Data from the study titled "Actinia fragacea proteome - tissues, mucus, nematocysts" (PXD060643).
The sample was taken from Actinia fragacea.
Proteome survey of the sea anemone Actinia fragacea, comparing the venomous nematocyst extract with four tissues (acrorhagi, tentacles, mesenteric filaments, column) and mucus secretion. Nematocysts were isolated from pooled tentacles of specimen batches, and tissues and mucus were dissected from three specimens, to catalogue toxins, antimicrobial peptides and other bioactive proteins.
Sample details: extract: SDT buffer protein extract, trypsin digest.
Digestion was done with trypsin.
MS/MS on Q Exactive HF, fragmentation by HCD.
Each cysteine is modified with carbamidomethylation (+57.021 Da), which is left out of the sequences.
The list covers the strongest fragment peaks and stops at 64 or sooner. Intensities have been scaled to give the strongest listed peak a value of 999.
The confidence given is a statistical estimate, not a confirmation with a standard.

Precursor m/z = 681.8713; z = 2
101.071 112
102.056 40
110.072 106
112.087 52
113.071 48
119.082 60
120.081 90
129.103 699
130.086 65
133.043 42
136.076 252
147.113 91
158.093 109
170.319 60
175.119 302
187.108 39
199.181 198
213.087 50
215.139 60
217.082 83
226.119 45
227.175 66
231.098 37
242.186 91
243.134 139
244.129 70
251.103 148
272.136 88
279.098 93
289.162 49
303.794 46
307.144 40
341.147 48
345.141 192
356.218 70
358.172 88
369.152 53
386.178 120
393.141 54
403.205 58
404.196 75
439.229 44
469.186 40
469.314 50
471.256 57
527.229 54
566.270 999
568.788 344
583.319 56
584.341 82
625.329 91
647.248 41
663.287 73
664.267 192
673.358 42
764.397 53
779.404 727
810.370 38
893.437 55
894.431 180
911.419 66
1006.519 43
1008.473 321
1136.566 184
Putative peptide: ILKNDPYSSVAR (firm, 99%)
Molecular formula: C60H99N17O19; Calculated mass: 1361.7303 Da; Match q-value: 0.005; From protein: Vinculin (LOC116293823, A0A6P8HPZ5); Neutral mass: 1361.728 Da; Order not fixed by the main ion series: P6-A11
Peak identities:
101.071 112 unknown
102.056 40 unknown
110.072 106 unknown
112.087 52 immonium R-NH3
113.071 48 unknown
119.082 60 unknown
120.081 90 unknown
129.103 699 unknown
130.086 65 unknown
133.043 42 unknown
136.076 252 immonium Y
147.113 91 unknown
158.093 109 y1-NH3
170.319 60 unknown
175.119 302 y1
187.108 39 unknown
199.181 198 a2
213.087 50 unknown
215.139 60 unknown
217.082 83 unknown
226.119 45 unknown
227.175 66 b2
231.098 37 unknown
242.186 91 unknown
243.134 139 unknown
244.129 70 unknown
251.103 148 unknown
272.136 88 unknown
279.098 93 unknown
289.162 49 unknown
303.794 46 unknown
307.144 40 unknown
341.147 48 unknown
345.141 192 unknown
356.218 70 unknown
358.172 88 int(KND)
369.152 53 unknown
386.178 120 unknown
393.141 54 unknown
403.205 58 unknown
404.196 75 unknown
439.229 44 unknown
469.186 40 unknown
469.314 50 b4
471.256 57 int(LKND)
527.229 54 unknown
566.270 999 unknown
568.788 344 y10++
583.319 56 unknown
584.341 82 b5
625.329 91 y11++
647.248 41 unknown
663.287 73 unknown
664.267 192 unknown
673.358 42 precursor-NH3++
764.397 53 unknown
779.404 727 y7
810.370 38 unknown
893.437 55 unknown
894.431 180 y8
911.419 66 unknown
1006.519 43 unknown
1008.473 321 y9
1136.566 184 y10